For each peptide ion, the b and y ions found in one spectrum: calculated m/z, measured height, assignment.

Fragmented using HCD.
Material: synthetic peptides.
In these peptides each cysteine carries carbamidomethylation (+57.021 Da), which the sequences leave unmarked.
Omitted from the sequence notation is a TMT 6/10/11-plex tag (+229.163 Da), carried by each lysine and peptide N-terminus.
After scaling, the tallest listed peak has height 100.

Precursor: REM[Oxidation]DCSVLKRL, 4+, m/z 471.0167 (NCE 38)
610.355 | 30 = y8²⁺
562.257 | 10 = b7²⁺
552.842 | 100 = y7²⁺
531.955 | 17 = b9³⁺
512.723 | 25 = b6²⁺
472.826 | 91 = y6²⁺
469.207 | 10 = b5²⁺
456.251 | 6 = y9³⁺
429.310 | 37 = y5²⁺
389.192 | 27 = b4²⁺
379.776 | 30 = y4²⁺
331.678 | 2 = b3²⁺
323.234 | 17 = y3²⁺
288.203 | 5 = y2
258.161 | 15 = b2²⁺
193.639 | 17 = b1²⁺
132.102 | 9 = y1

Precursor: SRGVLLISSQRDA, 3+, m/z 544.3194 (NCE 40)
1158.648 | 7 = y11
1002.558 | 7 = y9
889.474 | 28 = y8
855.561 | 21 = b6
776.390 | 50 = y7
742.477 | 20 = b5
663.306 | 100 = y6
635.888 | 17 = b10²⁺
629.393 | 7 = b4
576.274 | 23 = y5
571.858 | 14 = b9²⁺
530.325 | 14 = b3
528.342 | 34 = b8²⁺
489.242 | 6 = y4
484.826 | 35 = b7²⁺
473.303 | 5 = b2
428.284 | 62 = b6²⁺
371.742 | 35 = b5²⁺
361.183 | 5 = y3
315.200 | 15 = b4²⁺
265.666 | 15 = b3²⁺
237.155 | 19 = b2²⁺
205.082 | 12 = y2

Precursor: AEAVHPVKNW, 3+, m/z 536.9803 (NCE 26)
872.519 | 91 = y5
775.466 | 12 = y4
737.414 | 73 = b5
676.398 | 33 = y3
600.355 | 88 = b4
590.345 | 3 = y8²⁺
505.293 | 11 = y6²⁺
501.287 | 12 = b3
467.271 | 12 = b7²⁺
436.763 | 100 = y5²⁺
430.250 | 4 = b2
417.737 | 4 = b6²⁺
369.211 | 50 = b5²⁺
319.140 | 3 = y2

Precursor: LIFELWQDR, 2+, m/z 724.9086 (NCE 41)
1159.671 | 1 = b7
1106.563 | 29 = y8
1031.613 | 4 = b6
993.479 | 28 = y7
846.410 | 6 = y6
845.533 | 43 = b5
732.449 | 98 = b4
717.368 | 34 = y5
604.284 | 12 = y4
603.407 | 29 = b3
456.338 | 48 = b2
418.204 | 9 = y3
343.254 | 80 = b1
290.146 | 10 = y2
175.119 | 100 = y1

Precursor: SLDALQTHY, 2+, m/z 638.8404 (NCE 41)
958.541 | 4 = b7
857.493 | 14 = b6
729.434 | 39 = b5
616.350 | 93 = b4
545.313 | 100 = b3
430.286 | 8 = b2
420.188 | 4 = y3
319.140 | 27 = y2
317.202 | 15 = b1
182.081 | 2 = y1

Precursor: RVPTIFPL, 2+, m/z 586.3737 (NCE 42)
943.593 | 9 = b6
796.524 | 19 = b5
683.440 | 16 = b4
520.826 | 3 = b7²⁺
485.340 | 6 = b2
472.300 | 12 = b6²⁺
398.766 | 15 = b5²⁺
386.271 | 24 = b1
376.223 | 7 = y3
342.224 | 28 = b4²⁺
229.155 | 100 = y2
132.102 | 2 = y1

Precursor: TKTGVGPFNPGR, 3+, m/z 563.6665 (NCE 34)
1002.635 | 9 = b6
1001.516 | 23 = y10
945.613 | 8 = b5
900.469 | 27 = y9
846.545 | 13 = b4
843.447 | 12 = y8
757.940 | 25 = b11²⁺
744.379 | 59 = y7
729.429 | 3 = b10²⁺
687.357 | 22 = y6
680.903 | 81 = b9²⁺
679.891 | 19 = y11²⁺
623.882 | 36 = b8²⁺
590.305 | 10 = y5
550.347 | 10 = b7²⁺
501.821 | 100 = b6²⁺
473.310 | 44 = b5²⁺
443.236 | 13 = y4
423.776 | 57 = b4²⁺
395.265 | 15 = b3²⁺
344.742 | 10 = b2²⁺
344.182 | 2 = y6²⁺
331.218 | 12 = b1
329.193 | 42 = y3
175.119 | 51 = y1

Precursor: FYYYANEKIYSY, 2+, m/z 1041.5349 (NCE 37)
1705.831 | 6 = y11
1542.768 | 10 = y10
1537.809 | 1 = b8
1379.704 | 21 = y9
1216.641 | 20 = y8
1180.551 | 37 = b7
1145.604 | 14 = y7
1051.509 | 26 = b6
1031.561 | 12 = y6
950.998 | 4 = b11²⁺
937.466 | 40 = b5
907.482 | 15 = b10²⁺
902.518 | 25 = y5
866.429 | 58 = b4
825.950 | 27 = b9²⁺
769.408 | 89 = b8²⁺
703.365 | 81 = b3
540.302 | 98 = b2
377.239 | 100 = b1
269.113 | 3 = y2
182.081 | 2 = y1

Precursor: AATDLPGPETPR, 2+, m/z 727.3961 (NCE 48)
1153.585 | 1 = y11
866.473 | 19 = y8
855.477 | 6 = b7
798.456 | 2 = b6
753.389 | 10 = y7
701.403 | 17 = b5
656.336 | 4 = y6
599.315 | 4 = y5
588.319 | 100 = b4
577.296 | 2 = y11²⁺
473.292 | 8 = b3
373.219 | 11 = y3
372.244 | 17 = b2
301.207 | 31 = b1
272.172 | 24 = y2
175.119 | 19 = y1

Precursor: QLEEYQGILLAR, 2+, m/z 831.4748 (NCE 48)
1304.721 | 1 = y11
1077.541 | 10 = b7
1062.594 | 3 = y9
1020.520 | 7 = b6
933.552 | 4 = y8
892.461 | 13 = b5
770.488 | 2 = y7
729.398 | 49 = b4
642.430 | 5 = y6
600.355 | 35 = b3
585.408 | 2 = y5
472.324 | 9 = y4
471.313 | 28 = b2
359.240 | 14 = y3
358.229 | 100 = b1
246.156 | 17 = y2
175.119 | 89 = y1

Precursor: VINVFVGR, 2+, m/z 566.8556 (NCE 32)
958.592 | 36 = b7
901.571 | 42 = b6
804.473 | 100 = y7
802.502 | 97 = b5
691.389 | 39 = y6
655.434 | 95 = b4
577.346 | 11 = y5
556.366 | 49 = b3
478.277 | 11 = y4
442.323 | 23 = b2
331.209 | 4 = y3
329.239 | 53 = b1
232.140 | 6 = y2
175.119 | 41 = y1

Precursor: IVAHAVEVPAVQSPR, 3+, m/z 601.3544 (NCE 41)
1152.637 | 1 = y11
1081.600 | 3 = y10
982.532 | 7 = y9
949.567 | 2 = b7
853.489 | 6 = y8
820.524 | 2 = b6
754.421 | 41 = y7
721.456 | 5 = b5
657.368 | 8 = y6
650.419 | 9 = b4
586.331 | 7 = y5
513.360 | 85 = b3
487.262 | 5 = y4
475.287 | 8 = b7²⁺
442.323 | 18 = b2
410.766 | 8 = b6²⁺
377.714 | 2 = y7²⁺
361.232 | 48 = b5²⁺
359.204 | 3 = y3
343.254 | 8 = b1
325.713 | 100 = b4²⁺
272.172 | 6 = y2
175.119 | 3 = y1

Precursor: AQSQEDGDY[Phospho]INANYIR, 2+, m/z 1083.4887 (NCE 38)
1530.631 | 7 = b11
1522.621 | 6 = y12
1393.578 | 10 = y11
1303.504 | 17 = b9
1278.551 | 67 = y10
1106.503 | 54 = y8
1060.474 | 74 = b8
945.448 | 7 = b7
888.426 | 100 = b6
863.473 | 20 = y7
773.399 | 37 = b5
750.389 | 26 = y6
644.357 | 41 = b4
636.346 | 25 = y5
565.309 | 24 = y4
516.298 | 43 = b3
451.266 | 25 = y3
429.266 | 82 = b2
301.207 | 94 = b1
288.203 | 19 = y2
175.119 | 91 = y1

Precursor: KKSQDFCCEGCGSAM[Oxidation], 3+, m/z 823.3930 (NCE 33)
1274.804 | 3 = b5
1152.063 | 9 = b14²⁺
1116.544 | 22 = b13²⁺
1073.028 | 20 = b12²⁺
1044.518 | 13 = b11²⁺
964.502 | 23 = b10²⁺
935.992 | 28 = b9²⁺
871.470 | 8 = b8²⁺
791.455 | 13 = b7²⁺
711.440 | 10 = b6²⁺
637.905 | 60 = b5²⁺
598.196 | 4 = y6
587.428 | 3 = b1
580.392 | 6 = b4²⁺
541.174 | 4 = y5
516.363 | 2 = b3²⁺
472.847 | 4 = b2²⁺
381.144 | 7 = y4
324.122 | 9 = y3
294.218 | 1 = b1²⁺
237.090 | 55 = y2
166.053 | 100 = y1